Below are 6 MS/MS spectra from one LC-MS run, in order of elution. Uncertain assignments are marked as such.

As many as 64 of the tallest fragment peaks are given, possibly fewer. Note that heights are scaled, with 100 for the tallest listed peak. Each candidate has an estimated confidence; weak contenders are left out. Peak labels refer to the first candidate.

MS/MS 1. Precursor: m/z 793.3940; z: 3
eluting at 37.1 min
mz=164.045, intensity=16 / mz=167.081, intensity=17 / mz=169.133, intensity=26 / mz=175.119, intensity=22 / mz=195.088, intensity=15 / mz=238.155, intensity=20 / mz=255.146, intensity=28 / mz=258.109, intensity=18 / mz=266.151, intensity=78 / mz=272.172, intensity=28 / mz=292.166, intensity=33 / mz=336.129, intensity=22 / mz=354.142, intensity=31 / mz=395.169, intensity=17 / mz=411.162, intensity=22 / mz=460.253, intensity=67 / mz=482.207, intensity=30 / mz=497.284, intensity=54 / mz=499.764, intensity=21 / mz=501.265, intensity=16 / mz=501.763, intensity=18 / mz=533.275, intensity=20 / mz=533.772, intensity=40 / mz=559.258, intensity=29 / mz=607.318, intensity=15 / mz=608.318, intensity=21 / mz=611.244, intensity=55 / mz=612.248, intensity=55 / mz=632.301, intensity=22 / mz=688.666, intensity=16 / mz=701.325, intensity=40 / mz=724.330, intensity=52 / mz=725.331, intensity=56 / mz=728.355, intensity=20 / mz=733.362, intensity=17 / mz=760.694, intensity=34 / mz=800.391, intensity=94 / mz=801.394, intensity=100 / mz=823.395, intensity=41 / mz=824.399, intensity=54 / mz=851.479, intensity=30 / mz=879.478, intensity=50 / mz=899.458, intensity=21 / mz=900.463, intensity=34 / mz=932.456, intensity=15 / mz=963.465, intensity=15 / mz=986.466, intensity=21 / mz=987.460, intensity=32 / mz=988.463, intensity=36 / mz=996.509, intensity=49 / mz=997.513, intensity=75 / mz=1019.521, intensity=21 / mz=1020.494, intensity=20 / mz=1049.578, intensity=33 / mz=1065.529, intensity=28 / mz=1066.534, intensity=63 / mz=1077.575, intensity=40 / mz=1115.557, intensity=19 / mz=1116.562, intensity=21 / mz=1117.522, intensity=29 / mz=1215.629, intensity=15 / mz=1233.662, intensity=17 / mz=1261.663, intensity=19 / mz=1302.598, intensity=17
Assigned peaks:
497.284: y5
879.478: b10
1077.575: b12
1049.578: a12
851.479: a10
559.258: y11^2+
175.119: y1
1019.521: y11-98
1261.663: b14
1233.662: a14
First choice: AAQGARPGGLPTPSPGPTTS(ph)PGPAR - tentative, 45% / AAQGARPGGLPTPSPGPTT(ph)SPGPAR - speculative, 5% / AAQGARPGGLPTPSPGPT(ph)TSPGPAR - speculative, 5%
These differ only in where the modification sits.
Precursor neutral mass: 2377.160 Da

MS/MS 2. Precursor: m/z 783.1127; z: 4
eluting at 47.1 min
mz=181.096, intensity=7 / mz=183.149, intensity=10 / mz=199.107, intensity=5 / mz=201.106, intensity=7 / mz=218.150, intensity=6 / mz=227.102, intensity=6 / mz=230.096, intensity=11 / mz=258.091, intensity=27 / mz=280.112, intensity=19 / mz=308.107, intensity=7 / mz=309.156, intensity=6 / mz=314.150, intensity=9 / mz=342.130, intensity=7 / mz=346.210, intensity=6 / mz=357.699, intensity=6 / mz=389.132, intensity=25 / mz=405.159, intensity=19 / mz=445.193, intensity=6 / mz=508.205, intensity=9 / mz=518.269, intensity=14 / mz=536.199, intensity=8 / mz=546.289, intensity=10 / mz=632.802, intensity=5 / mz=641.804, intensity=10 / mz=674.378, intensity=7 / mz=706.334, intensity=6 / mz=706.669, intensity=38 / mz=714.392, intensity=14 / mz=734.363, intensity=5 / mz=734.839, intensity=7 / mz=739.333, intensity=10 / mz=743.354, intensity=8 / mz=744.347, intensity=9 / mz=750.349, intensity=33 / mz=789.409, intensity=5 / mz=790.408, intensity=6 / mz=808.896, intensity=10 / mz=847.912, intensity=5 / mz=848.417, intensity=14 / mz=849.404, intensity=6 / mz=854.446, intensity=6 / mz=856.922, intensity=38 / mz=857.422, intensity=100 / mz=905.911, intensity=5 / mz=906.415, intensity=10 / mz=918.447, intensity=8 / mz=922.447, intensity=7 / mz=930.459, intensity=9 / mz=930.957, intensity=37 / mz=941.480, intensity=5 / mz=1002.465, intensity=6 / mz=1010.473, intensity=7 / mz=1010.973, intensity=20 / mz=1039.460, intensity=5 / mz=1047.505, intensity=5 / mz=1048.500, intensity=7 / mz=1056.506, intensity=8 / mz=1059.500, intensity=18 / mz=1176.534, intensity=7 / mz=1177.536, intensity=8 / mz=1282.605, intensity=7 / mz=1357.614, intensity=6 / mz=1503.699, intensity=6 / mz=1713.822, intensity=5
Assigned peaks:
714.392: y6
518.269: y4
641.804: y12-98^2+
1056.506: y10-98
1282.605: y12-98
854.446: y8-98
357.699: y6^2+
941.480: y9-98
1039.460: y9
First choice: QSEQPVKPVGPVMDDAAPEDSAS(ph)PVSQQR - tentative, 55%
Precursor neutral mass: 3128.422 Da

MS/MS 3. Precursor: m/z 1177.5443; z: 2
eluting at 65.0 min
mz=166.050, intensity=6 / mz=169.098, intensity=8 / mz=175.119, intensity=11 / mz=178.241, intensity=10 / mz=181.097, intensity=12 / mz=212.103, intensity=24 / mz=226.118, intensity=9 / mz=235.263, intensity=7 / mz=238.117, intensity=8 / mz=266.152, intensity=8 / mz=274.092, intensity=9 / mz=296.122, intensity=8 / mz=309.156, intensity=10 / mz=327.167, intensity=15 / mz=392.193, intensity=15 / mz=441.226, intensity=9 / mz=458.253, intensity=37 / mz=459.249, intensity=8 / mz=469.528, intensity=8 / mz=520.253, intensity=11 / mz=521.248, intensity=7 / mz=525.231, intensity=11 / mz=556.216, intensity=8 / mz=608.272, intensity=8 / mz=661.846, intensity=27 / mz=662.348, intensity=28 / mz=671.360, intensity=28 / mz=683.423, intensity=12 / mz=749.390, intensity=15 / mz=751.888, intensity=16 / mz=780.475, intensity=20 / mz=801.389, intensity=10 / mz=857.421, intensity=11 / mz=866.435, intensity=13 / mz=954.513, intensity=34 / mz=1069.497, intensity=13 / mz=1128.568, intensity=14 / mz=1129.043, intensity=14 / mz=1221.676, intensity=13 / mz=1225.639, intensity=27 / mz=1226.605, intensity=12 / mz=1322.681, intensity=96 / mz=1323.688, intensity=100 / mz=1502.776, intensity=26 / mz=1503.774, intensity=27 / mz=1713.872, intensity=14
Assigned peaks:
1323.688: y13 isotope
1322.681: y13
458.253: y3
954.513: y9
662.348: y13^2+ isotope
671.360: y6
661.846: y13^2+
1503.774: y15-98 isotope
1225.639: y12
1502.776: y15-98
212.103: PN internal
751.888: y15-98^2+
327.167: PAGT internal
1128.568: y11
1713.872: y17-98
1069.497: y21^2+
525.231: b6-18
175.119: y1
309.156: PNP internal
441.226: y3-17
226.118: PAG internal
296.122: b3-18
169.098: PA internal
First choice: ESPAGTPNPT(ph)PPSSPSVGGVPWR - good, 85%
Formula: C100H153N28O36P
Calculated mass: 2353.0740 Da
Precursor error: +0.0 ppm
Intensity explained: 71%
Source protein: Serine/threonine-protein kinase BRSK2 (Brsk2, Q69Z98)
Organism: Mus musculus
Precursor neutral mass: 2353.074 Da
Order not shown by the fragments: E1-S2, P3-T10, P15-V17, G18-V20, P21-W22

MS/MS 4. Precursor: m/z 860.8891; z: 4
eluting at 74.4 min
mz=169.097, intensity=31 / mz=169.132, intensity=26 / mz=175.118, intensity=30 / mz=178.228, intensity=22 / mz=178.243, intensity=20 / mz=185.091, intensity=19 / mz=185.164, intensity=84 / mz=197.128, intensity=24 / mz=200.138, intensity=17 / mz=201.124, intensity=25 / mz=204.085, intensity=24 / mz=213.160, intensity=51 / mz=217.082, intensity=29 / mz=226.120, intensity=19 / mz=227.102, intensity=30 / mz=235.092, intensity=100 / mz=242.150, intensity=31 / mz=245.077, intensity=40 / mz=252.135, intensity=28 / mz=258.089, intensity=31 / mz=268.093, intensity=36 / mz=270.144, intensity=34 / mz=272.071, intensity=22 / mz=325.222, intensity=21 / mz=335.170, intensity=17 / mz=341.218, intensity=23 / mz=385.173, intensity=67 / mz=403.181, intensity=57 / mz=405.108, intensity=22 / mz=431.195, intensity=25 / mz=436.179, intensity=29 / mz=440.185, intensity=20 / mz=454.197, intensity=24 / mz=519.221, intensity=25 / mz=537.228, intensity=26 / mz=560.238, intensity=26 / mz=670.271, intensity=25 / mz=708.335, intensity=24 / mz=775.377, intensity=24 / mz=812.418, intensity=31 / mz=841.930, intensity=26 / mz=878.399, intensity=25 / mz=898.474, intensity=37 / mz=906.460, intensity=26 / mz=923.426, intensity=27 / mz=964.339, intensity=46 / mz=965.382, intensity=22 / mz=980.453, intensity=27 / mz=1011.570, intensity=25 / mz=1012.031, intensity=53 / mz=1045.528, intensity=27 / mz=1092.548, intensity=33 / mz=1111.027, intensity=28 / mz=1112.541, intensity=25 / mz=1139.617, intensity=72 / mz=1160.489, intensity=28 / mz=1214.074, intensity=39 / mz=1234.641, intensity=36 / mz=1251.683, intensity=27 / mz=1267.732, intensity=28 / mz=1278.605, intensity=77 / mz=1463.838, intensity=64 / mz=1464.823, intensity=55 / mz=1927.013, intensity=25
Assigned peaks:
235.092: y2
185.164: a2
1278.605: b22^2+
1139.617: b10
385.173: y4-18
1463.838: b13
403.181: y4
1012.031: b18^2+
213.160: b2
1214.074: b21^2+
898.474: b8
270.144: PAT internal
217.082: y2-18
252.135: PAT-18 internal
1011.570: b9
341.218: b3
405.108: C(cam)ED internal
325.222: KPV internal
First choice: VIQATTHFLQKPVPGFEEC(cam)EDEVTS(ph)DPATD - tentative, 60% / VIQATTHFLQKPVPGFEEC(cam)EDEVT(ph)SDPATD - speculative, 25%
These differ only in where the modification sits.
Source protein: Protein farnesyltransferase subunit beta (Fntb, Q8K2I1)
Organism: Mus musculus
Precursor neutral mass: 3439.527 Da

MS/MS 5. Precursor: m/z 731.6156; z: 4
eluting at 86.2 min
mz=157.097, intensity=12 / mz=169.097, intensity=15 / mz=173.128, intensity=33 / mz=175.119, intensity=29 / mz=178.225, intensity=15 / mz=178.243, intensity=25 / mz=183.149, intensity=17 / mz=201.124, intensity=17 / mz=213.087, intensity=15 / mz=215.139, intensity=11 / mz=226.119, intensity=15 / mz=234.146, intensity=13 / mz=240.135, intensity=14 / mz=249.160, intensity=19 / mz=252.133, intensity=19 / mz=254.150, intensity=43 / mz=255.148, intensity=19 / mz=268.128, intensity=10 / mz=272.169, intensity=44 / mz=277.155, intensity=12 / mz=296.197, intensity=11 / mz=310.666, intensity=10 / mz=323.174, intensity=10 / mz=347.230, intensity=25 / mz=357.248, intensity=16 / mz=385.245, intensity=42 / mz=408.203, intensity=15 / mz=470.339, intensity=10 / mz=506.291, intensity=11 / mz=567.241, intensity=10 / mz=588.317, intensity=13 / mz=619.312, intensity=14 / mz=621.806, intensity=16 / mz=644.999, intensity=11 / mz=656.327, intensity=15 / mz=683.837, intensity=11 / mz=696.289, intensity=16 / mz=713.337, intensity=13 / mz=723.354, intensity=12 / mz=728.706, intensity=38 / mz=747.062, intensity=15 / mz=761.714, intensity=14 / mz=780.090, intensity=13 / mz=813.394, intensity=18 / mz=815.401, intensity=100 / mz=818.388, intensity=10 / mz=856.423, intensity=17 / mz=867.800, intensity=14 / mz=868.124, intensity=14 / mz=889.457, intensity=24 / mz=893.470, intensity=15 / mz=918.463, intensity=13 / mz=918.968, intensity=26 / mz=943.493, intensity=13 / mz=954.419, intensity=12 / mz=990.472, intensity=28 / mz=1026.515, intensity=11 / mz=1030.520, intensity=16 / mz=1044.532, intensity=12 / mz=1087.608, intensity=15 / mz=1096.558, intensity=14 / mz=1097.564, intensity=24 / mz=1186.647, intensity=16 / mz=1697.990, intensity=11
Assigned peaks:
815.401: y9
173.128: a2
175.119: y1
918.968: y20-98^2+ isotope
252.133: PPG internal
813.394: y18-98^2+
201.124: b2
621.806: y13^2+
1030.520: y11
408.203: y9^2+
226.119: GAP internal
240.135: AAP internal
918.463: y20-98^2+
943.493: y10
296.197: b3-18
First choice: LSLWAAPPGPPLSGGLS(ph)PDSKPGGAPSSSR - good, 85% / LSLWAAPPGPPLS(ph)GGLSPDSKPGGAPSSSR - speculative, 5%
These differ only in where the modification sits.
Formula: C126H200N35O43P
Calculated mass: 2922.4277 Da
Precursor error: +1.9 ppm
Intensity explained: 30%
Source protein: Arf-GAP with GTPase, ANK repeat and PH domain-containing protein 2 (Agap2, Q3UHD9)
Organism: Mus musculus
Precursor neutral mass: 2922.433 Da
Order not shown by the fragments: L1-S2, L3-S17, P18-D19, P22-S29

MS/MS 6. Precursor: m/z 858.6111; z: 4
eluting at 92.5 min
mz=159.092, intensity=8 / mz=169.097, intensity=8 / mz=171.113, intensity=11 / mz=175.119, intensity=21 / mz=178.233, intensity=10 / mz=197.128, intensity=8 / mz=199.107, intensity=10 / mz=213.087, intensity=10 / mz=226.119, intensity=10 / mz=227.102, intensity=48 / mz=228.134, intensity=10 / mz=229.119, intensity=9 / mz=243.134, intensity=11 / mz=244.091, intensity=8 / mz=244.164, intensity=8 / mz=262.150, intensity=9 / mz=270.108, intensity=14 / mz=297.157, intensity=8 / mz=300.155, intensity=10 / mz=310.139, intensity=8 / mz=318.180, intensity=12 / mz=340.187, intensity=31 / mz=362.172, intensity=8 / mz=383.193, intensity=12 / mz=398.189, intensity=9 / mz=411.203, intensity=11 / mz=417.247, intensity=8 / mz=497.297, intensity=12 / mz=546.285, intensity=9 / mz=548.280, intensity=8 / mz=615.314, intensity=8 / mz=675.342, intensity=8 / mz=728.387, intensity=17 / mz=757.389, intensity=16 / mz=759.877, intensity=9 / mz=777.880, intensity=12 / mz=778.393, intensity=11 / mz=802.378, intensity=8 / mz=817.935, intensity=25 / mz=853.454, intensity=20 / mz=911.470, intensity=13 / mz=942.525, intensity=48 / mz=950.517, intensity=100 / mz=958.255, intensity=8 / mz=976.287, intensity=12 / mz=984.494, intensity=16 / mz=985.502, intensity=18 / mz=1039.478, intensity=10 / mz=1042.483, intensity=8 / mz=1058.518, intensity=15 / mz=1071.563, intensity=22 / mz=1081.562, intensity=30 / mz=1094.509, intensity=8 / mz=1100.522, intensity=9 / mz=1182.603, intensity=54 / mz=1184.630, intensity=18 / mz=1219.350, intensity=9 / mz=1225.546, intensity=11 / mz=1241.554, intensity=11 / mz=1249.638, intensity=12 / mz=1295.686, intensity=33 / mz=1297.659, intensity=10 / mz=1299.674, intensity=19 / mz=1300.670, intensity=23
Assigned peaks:
950.517: y8
1182.603: y10
1295.686: y11
340.187: PEI internal
1081.562: y9
817.935: y14^2+
175.119: y1
853.454: y7
984.494: y17^2+
976.287: b9-98
497.297: y4
1219.350: b11-98
First choice: GDMS(ph)DEDDENEFFDAPEIITMPENLGHKR - good, 90%
Formula: C141H212N37O57PS2
Calculated mass: 3430.4007 Da
Precursor error: +4.3 ppm
Intensity explained: 36%
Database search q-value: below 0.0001
Source protein: Oxysterol-binding protein 1 (Osbp, Q3B7Z2)
Organism: Mus musculus
Precursor neutral mass: 3430.415 Da
Order not shown by the fragments: G1-F12, F13-A15, P16-I18, E23-L25, G26-K28
Looks chimeric with: AVFVDLEPTVIDEIR [z=2] - b2 171.113, b3 318.180, b4 417.247, y8 942.525, b10 1071.563, b12 1299.674

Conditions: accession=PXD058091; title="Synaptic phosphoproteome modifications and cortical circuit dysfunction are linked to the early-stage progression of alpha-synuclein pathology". The biological source of the sample is Mus musculus. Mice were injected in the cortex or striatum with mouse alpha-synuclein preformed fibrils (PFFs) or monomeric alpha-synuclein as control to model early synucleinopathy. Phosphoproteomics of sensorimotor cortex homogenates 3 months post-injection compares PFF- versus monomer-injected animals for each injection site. Experimental condition: strain: C57; material: sensorimotor cortex homogenate; treatment: alpha-synuclein preformed fibrils; time: 3 months post-injection; extract: phosphopeptide enrichment (PolyMAC). The protease used was trypsin. Setup: Orbitrap Fusion Lumos, HCD.